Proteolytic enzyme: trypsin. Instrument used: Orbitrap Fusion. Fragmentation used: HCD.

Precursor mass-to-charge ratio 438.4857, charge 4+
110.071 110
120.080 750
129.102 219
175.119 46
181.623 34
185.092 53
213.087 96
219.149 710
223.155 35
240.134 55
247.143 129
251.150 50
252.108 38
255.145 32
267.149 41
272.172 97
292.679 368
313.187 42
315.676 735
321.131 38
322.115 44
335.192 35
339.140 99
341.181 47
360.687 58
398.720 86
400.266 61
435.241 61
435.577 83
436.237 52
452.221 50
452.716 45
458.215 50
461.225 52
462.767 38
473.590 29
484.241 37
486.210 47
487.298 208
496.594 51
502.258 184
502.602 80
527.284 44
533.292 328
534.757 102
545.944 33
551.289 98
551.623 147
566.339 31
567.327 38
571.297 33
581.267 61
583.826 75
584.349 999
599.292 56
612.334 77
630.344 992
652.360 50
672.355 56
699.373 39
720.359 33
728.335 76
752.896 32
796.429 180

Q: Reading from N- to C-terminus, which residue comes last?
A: Arginine, symbol R.

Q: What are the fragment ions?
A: 175.119: y1 +R, 272.172: y2 +P, 400.266: y3 +K, 487.298: y4 +S, 584.349: y5 +P, 292.679: y5++, 699.373: y6 +D, 796.429: y7 +P, 398.720: y7++, 462.767: y8++ +K, 527.284: y9++ +E, 583.826: y10++ +L, 652.360: y11++ +H, 435.241: y11+++, 752.896: y13++ +SN, 551.289: y14+++ +F, 247.143: b2 +VF, 255.145: y2-NH3, 566.339: y5-H2O, 567.327: y5-NH3, 219.149: a2, 185.092: int(PS), 213.087: int(PD), 223.155: int(HL-CO), 251.150: int(HL), 252.108: int(NH), 313.187: int(PSK), 321.131: int(SNH-H2O), 339.140: int(SNH), 341.181: int(KPD), 452.221: int(SNHL), 486.210: int(FSNH), 110.071: Imm-H, 120.080: Imm-F, 435.577: y11+++ iso1, 551.623: y14+++ iso1

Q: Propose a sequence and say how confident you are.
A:
#1 VFSNHLEKPDPSKPR, 99%

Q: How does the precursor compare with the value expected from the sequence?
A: Calculation gives m/z 438.4863, hence an error of -1.4 ppm.